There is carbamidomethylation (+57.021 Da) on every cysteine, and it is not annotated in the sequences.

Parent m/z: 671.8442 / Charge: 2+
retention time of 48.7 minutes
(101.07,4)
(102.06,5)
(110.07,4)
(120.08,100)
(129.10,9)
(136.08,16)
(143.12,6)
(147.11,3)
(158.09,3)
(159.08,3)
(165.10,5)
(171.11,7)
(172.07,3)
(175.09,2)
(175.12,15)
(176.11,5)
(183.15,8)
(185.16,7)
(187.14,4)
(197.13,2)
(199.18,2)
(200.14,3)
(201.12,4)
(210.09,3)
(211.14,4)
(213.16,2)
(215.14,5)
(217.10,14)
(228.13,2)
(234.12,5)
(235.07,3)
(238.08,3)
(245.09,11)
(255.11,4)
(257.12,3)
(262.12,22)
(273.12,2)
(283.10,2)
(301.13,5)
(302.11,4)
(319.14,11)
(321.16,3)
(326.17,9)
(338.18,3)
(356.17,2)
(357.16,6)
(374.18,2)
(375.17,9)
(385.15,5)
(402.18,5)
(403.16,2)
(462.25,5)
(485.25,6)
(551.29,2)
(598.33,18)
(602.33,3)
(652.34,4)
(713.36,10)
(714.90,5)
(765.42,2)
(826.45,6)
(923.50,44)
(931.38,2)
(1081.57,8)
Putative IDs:
- FNGTPLDIFYR (prob. 99%)
Formula: C64H91N15O17 | Intensity explained: 69% | Bonds covered: 9 of 10 | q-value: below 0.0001 | Protein: Dihydroorotate dehydrogenase (quinone) (pyrD, B6ELD1) | Position in protein: 29-39 | Taxon: Aliivibrio salmonicida | Neutral mass: 1341.674 Da
Assigned peaks:
(101.07,4) [none]
(102.06,5) [none]
(110.07,4) [none]
(120.08,100) [imm(F)]
(129.10,9) [none]
(136.08,16) [imm(Y)]
(143.12,6) [none]
(147.11,3) [none]
(158.09,3) [y1-NH3]
(159.08,3) [internal GT]
(165.10,5) [none]
(171.11,7) [none]
(172.07,3) [internal NG]
(175.09,2) [none]
(175.12,15) [y1]
(176.11,5) [none]
(183.15,8) [internal PL-CO]
(185.16,7) [none]
(187.14,4) [none]
(197.13,2) [none]
(199.18,2) [none]
(200.14,3) [none]
(201.12,4) [none]
(210.09,3) [none]
(211.14,4) [internal PL]
(213.16,2) [none]
(215.14,5) [none]
(217.10,14) [none]
(228.13,2) [none]
(234.12,5) [a2]
(235.07,3) [none]
(238.08,3) [none]
(245.09,11) [b2-NH3]
(255.11,4) [internal NGT-H2O]
(257.12,3) [none]
(262.12,22) [b2]
(273.12,2) [internal NGT]
(283.10,2) [none]
(301.13,5) [b3-H2O]
(302.11,4) [b3-NH3]
(319.14,11) [b3]
(321.16,3) [y2-NH3]
(326.17,9) [internal PLD]
(338.18,3) [y2]
(356.17,2) [none]
(357.16,6) [none]
(374.18,2) [none]
(375.17,9) [none]
(385.15,5) [none]
(402.18,5) [b4-H2O]
(403.16,2) [b4-NH3]
(462.25,5) [y7^2]
(485.25,6) [y3]
(551.29,2) [none]
(598.33,18) [y4]
(602.33,3) [none]
(652.34,4) [none]
(713.36,10) [y5]
(714.90,5) [none]
(765.42,2) [none]
(826.45,6) [y6]
(923.50,44) [y7]
(931.38,2) [none]
(1081.57,8) [y9]

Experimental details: Source organism: Aliivibrio salmonicida LFI1238. Sample conditions: strain: LFI1238; medium: minimal medium with 1% beta-chitin as sole carbon source; time: mid-exponential phase. Protein digestion was performed with trypsin. Spectra from Q Exactive, fragmentation method HCD.